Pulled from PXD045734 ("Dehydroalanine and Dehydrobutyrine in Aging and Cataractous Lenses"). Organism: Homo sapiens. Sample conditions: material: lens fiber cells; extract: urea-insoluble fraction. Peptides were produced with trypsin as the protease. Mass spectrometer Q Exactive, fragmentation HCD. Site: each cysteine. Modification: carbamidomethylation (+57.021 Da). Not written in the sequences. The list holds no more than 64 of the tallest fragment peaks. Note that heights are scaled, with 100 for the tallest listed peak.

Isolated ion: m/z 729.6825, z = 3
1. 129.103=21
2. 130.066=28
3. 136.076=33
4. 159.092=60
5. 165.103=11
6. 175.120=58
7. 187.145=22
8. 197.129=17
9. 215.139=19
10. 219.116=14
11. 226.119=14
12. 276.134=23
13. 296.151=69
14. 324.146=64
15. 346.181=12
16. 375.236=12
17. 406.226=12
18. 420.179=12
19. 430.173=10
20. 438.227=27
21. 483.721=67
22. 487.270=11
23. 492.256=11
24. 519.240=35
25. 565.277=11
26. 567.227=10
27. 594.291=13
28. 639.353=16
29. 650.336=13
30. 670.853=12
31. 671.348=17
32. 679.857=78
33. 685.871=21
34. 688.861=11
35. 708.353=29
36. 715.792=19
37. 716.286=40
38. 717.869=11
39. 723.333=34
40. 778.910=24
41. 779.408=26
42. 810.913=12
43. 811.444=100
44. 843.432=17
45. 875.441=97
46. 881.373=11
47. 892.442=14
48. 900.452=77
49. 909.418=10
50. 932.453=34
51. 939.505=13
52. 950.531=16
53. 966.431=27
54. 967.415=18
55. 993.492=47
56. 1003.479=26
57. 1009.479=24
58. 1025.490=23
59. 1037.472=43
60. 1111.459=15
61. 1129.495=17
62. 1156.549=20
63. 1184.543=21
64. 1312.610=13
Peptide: RHWNEWGAFQPQM[Oxidation]QSLR, probability 98%
Modifications: oxidation on M13; Theoretical neutral mass: 2186.0228 Da; Share of listed intensity explained: 44%; Protein's organism: Homo sapiens; Specificity: one end was not made by the enzyme; Order not shown by the fragments: R1-N4, P11-Q12, M13-Q14, S15-L16
Fragment annotation:
1. 129.103=21 ?
2. 130.066=28 ?
3. 136.076=33 ?
4. 159.092=60 imm(W)
5. 165.103=11 ?
6. 175.120=58 y1
7. 187.145=22 ?
8. 197.129=17 ?
9. 215.139=19 ?
10. 219.116=14 ?
11. 226.119=14 ?
12. 276.134=23 GAF internal
13. 296.151=69 ?
14. 324.146=64 ?
15. 346.181=12 ?
16. 375.236=12 y3
17. 406.226=12 y7-CH4SO++
18. 420.179=12 ?
19. 430.173=10 WNE internal
20. 438.227=27 y7++
21. 483.721=67 b7++
22. 487.270=11 ?
23. 492.256=11 ?
24. 519.240=35 b8++
25. 565.277=11 ?
26. 567.227=10 ?
27. 594.291=13 b4
28. 639.353=16 ?
29. 650.336=13 y5
30. 670.853=12 ?
31. 671.348=17 ?
32. 679.857=78 ?
33. 685.871=21 ?
34. 688.861=11 ?
35. 708.353=29 precursor-CH4SO+++
36. 715.792=19 ?
37. 716.286=40 ?
38. 717.869=11 ?
39. 723.333=34 b5
40. 778.910=24 ?
41. 779.408=26 ?
42. 810.913=12 ?
43. 811.444=100 y7-CH4SO
44. 843.432=17 ?
45. 875.441=97 y7
46. 881.373=11 ?
47. 892.442=14 ?
48. 900.452=77 ?
49. 909.418=10 b6
50. 932.453=34 ?
51. 939.505=13 y8-CH4SO
52. 950.531=16 ?
53. 966.431=27 b7
54. 967.415=18 ?
55. 993.492=47 ?
56. 1003.479=26 ?
57. 1009.479=24 a8
58. 1025.490=23 ?
59. 1037.472=43 b8
60. 1111.459=15 ?
61. 1129.495=17 ?
62. 1156.549=20 a9
63. 1184.543=21 b9
64. 1312.610=13 b10